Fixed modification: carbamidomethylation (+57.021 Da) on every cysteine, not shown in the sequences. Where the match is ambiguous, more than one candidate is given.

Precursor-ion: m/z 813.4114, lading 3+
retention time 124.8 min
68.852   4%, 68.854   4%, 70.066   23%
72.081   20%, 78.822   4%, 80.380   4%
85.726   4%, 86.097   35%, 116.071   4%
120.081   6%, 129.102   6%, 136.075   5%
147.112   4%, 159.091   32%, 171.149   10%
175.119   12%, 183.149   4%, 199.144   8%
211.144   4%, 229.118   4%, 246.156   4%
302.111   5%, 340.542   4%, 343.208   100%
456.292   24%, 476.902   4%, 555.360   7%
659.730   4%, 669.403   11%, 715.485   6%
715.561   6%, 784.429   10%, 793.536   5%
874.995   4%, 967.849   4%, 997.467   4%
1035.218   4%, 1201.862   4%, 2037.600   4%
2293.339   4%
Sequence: VVDKTDDEGPIWDALDNVIPAR
Confidence in the match: 0.90
PTMs: none
Molecular formula: C107H168N28O37
Theoretical neutral mass: 2437.2125 Da
Precursor error: -0.1 ppm
Backbone bonds with an ion: 8 of 21
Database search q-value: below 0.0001
Source protein: Protein-vacuolar targeting-related protein (CNAG_02107, J9VMK0)
Position in protein: 280-301
Order not shown by the fragments: D3-L15
Peak annotations:
70.066,immonium P
72.081,immonium V
86.097,immonium L/I
159.091,immonium W
171.149,a2
175.119,y1
183.149,PI-CO internal
199.144,b2
211.144,PI internal
229.118,LD internal
246.156,y2
302.111,WD internal
343.208,y3
456.292,y4
555.360,y5
669.403,y6
784.429,y7

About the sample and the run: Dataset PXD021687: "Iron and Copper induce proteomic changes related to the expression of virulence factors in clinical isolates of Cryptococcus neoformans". Source organism: Cryptococcus neoformans VNI. Experimental condition: strain: clinical isolate 2807 (VNI); material: cytoplasmic protein extract of yeast cells; medium: minimal medium. The protein sample was treated with trypsin for digestion. Spectrometer: Q Exactive HF.